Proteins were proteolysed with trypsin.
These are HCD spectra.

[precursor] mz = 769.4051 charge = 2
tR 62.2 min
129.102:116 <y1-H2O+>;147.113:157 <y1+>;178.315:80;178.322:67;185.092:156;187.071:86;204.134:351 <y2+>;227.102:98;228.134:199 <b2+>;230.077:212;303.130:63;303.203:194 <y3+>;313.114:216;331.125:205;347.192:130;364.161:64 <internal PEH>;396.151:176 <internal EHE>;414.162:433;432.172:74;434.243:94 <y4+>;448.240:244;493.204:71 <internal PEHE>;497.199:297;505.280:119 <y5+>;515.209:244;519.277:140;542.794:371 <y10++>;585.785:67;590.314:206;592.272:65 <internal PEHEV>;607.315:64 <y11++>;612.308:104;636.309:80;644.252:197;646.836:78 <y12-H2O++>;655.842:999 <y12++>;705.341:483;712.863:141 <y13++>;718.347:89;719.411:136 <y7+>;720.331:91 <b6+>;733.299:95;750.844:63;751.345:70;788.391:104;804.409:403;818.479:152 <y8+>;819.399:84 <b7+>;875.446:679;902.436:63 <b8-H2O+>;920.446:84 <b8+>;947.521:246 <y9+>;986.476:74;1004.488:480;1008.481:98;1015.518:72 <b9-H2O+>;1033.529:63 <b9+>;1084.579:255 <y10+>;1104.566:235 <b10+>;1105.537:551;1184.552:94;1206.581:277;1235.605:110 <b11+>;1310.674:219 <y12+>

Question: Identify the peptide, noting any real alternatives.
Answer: LNPEHEVTIAMVGK
ID confidence: 0.99

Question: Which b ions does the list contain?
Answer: b2, b6, b7, b8, b9, b10 and b11.